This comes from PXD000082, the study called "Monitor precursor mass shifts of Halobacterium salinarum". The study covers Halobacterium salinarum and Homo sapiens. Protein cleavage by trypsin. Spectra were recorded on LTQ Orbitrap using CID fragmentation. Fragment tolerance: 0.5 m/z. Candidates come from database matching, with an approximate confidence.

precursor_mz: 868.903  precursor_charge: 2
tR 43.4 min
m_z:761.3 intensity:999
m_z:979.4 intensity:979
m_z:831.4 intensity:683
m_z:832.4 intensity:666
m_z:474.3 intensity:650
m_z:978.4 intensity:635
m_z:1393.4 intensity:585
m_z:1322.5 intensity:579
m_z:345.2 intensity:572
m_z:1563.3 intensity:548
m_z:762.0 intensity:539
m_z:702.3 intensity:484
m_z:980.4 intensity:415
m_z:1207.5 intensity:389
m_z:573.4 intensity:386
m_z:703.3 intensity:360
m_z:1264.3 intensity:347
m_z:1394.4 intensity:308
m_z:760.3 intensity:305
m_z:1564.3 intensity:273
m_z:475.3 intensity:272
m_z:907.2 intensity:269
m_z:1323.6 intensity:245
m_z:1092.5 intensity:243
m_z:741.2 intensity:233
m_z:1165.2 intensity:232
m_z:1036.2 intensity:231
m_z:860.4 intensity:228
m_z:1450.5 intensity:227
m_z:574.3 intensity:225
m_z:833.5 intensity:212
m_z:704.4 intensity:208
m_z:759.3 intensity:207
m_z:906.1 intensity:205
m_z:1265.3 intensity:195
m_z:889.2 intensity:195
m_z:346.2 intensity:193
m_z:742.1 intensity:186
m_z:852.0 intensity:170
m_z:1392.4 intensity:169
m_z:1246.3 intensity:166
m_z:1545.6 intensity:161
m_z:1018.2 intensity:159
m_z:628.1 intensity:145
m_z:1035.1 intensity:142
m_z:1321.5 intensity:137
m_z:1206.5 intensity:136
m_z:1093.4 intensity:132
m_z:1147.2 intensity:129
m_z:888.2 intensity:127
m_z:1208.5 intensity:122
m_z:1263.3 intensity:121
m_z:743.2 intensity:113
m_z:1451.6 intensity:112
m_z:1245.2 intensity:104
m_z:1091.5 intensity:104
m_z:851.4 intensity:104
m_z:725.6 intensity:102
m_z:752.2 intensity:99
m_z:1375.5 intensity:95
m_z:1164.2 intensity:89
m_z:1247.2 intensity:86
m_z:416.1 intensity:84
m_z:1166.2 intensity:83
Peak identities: 761.3 is y14(2+), 831.4 is y7, 474.3 is y4, 978.4 is y8, 345.2 is y3, 702.3 is y6, 573.4 is y5, 475.3 is y4+i, 759.3 is b8, 628.1 is b7-H2O, 1321.5 is y11, 1206.5 is y10, 1091.5 is y9, 725.6 is y13(2+), 416.1 is b5
Assignment: SEAGADDLFEEVEGLR
How sure: 0.99
Not ruled out: n/a
Molecular formula: C73H113N19O30 | Monoisotopic mass: 1735.7901 Da | Share of listed intensity explained: 31% | Backbone bonds with an ion: 11 of 15 | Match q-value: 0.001 | Protein: Putative heme-binding protein VNG_2021C (VNG_2021C, Q9HNN4) | Neutral mass: 1735.791 Da | Termini: one end was not made by the enzyme | Stretches of unproven order: S1-E2, G4-A5, G14-R16